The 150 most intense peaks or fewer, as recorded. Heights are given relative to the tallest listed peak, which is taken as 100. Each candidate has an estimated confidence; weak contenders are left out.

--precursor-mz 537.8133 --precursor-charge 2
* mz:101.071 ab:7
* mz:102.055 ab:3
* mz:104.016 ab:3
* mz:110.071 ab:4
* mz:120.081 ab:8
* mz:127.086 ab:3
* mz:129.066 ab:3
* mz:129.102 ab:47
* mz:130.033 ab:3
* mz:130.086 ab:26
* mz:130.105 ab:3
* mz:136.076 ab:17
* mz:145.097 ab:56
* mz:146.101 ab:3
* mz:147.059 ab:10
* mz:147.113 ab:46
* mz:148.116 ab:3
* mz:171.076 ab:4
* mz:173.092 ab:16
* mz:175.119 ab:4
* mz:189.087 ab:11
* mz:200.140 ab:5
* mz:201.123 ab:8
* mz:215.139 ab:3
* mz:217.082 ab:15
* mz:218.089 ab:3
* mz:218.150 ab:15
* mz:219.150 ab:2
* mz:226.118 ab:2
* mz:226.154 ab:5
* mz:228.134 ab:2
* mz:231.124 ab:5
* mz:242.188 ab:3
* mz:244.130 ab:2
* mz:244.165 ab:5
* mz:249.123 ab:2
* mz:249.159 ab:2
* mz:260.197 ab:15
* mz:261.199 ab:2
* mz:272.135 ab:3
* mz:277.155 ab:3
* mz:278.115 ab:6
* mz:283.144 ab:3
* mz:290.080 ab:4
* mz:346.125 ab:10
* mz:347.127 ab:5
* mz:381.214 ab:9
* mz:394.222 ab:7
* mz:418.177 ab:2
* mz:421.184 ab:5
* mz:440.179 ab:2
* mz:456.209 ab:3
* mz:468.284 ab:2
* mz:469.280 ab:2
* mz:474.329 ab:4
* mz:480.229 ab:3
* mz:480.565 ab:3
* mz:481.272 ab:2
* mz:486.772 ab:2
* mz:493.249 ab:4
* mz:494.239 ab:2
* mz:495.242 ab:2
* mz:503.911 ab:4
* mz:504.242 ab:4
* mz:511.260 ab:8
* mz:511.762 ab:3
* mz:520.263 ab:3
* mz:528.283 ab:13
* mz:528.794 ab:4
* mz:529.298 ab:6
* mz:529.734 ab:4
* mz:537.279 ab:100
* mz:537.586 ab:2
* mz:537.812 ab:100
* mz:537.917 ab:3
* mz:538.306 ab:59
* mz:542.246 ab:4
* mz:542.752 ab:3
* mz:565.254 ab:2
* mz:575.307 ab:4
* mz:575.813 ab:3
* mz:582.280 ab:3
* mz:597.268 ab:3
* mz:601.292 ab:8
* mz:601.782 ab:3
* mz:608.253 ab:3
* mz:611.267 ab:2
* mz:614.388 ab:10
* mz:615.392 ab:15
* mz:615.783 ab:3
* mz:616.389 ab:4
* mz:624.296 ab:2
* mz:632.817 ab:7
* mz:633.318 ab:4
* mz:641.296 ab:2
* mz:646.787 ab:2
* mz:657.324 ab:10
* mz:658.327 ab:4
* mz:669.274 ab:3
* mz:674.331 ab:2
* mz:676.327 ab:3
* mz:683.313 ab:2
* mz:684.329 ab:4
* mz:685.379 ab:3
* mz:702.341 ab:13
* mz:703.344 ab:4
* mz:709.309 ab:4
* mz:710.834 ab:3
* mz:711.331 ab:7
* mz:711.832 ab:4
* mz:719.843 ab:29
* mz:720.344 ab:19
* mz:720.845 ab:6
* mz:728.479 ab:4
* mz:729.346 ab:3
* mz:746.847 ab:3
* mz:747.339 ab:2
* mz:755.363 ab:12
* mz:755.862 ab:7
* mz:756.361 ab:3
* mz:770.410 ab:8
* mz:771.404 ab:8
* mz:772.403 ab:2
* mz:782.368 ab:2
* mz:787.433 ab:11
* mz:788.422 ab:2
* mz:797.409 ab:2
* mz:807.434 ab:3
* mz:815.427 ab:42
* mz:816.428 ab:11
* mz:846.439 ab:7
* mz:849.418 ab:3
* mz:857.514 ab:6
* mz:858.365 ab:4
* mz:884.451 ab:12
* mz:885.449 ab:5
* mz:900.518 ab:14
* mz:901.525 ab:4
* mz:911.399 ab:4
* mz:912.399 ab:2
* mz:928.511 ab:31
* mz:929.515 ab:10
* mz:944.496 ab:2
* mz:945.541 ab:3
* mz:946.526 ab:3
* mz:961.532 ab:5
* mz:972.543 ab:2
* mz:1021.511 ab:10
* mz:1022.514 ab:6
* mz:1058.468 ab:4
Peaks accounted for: 147.113 -> y1 +K, 260.197 -> y2 +L, 474.329 -> y4 +TL, 961.532 -> y8, 481.272 -> y8 2+, 201.123 -> b2 +LS, 601.292 -> b5 +ERD, 702.341 -> b6 +T, 815.427 -> b7 +L, 928.511 -> b8 +L, 129.102 -> y1-H2O, 130.086 -> y1-NH3, 242.188 -> y2-H2O, 684.329 -> b6-H2O, 797.409 -> b7-H2O, 787.433 -> a7, 900.518 -> a8, 529.298 -> prec-NH3 2+, 537.812 -> prec 2+, 102.055 -> immonium E, 130.105 -> y1-H2O iso1, 148.116 -> y1 iso1, 261.199 -> y2 iso1, 703.344 -> b6 iso1, 816.428 -> b7 iso1, 901.525 -> a8 iso1, 929.515 -> b8 iso1
Proposed peptide: LSERDTLLK, probability 0.99
Modified residues: none; Chemical formula: C46H83N13O16; Calculated mass: 1073.6081 Da; Mass error: +3.7 ppm; Share of listed intensity explained: 34%; Source protein: histidine kinase (Celly_3115, F0RDX7); Location: 312-320; Protein's organism: Cellulophaga lytica; Residues whose order the peaks leave open: E3-D5

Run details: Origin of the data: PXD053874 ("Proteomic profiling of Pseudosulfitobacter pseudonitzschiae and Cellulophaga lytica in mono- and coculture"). Species listed for the study: Cellulophaga lytica and Pseudosulfitobacter pseudonitzschiae. Experimental condition: material: cells from agar colonies; medium: RMAR agar (1.2% agar). For digestion, trypsin was used. Acquisition details: instrument Orbitrap Exploris 480, fragmentation HCD.